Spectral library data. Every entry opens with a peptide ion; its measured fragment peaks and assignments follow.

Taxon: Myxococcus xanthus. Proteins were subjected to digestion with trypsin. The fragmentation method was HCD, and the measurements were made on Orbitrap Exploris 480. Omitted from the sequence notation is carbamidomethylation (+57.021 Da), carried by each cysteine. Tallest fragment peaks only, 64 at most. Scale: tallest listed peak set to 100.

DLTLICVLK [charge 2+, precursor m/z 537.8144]
255.144 8
260.106 6 internal CV
260.197 13 y2
272.172 13
274.122 7 internal IC
281.052 4
282.051 3
282.181 3
284.159 6
285.088 9
286.140 3
299.063 4
300.062 3
301.060 3
302.113 15
306.160 4
310.212 3 internal LTL-H2O
312.155 27 b3-H2O
326.183 3
328.223 3 internal LTL
330.166 19 b3
334.157 3
343.208 23
359.265 8 y3
373.189 11 internal ICV
379.233 3
387.208 6 internal LIC
395.268 3
397.245 11
401.183 4
405.196 2
411.162 4
414.754 3 y7-H2O++
416.038 3
417.036 3
420.224 20
425.240 11 b4-H2O
428.742 3
443.253 3 b4
449.184 4
456.293 42
471.299 2 y8-H2O++
472.255 5
474.240 3
486.272 10 internal LICV
488.253 5 internal TLIC
519.296 34 y4
520.217 5
528.811 16 precursor-H2O++
555.361 45
569.311 3
587.321 7
595.282 4
632.380 67 y5
670.388 65
700.407 3
745.464 49 y6
776.927 3
787.378 3
797.422 3 b7-H2O
828.497 3 y7-H2O
846.510 100 y7
856.466 68
927.562 3
ID confidence: very strong, 99%

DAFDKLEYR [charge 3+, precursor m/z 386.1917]
251.150 3
260.197 3
263.102 4
273.147 9
288.134 2
288.203 4
291.655 3
294.689 2
311.171 2
317.218 9
322.679 2
329.185 8
329.694 3
336.697 3
338.183 11 y2
342.226 3
346.193 2 y5-NH3++
348.196 2
354.706 7 y5++
363.184 2
374.514 2
377.746 11
379.210 15
412.219 8 y6++
414.273 5
421.252 2
430.305 4
442.266 4
443.262 2
448.234 2
467.224 8 y3
474.260 2
477.245 2 y7-NH3++
485.251 3
485.754 9 y7++
487.325 12
490.240 5
491.236 2
508.251 23
520.326 5
529.347 2
530.331 7
531.313 4
544.339 2
545.287 12
559.342 6
570.358 3
575.252 4
580.309 12 y4
582.306 6
586.391 3
588.371 100
598.356 4
603.312 2
643.415 8
658.392 3
659.367 2
672.420 2
674.350 5
683.440 2
695.382 2
701.460 4
708.399 5 y5
823.431 4 y6
ID confidence: very strong, 99%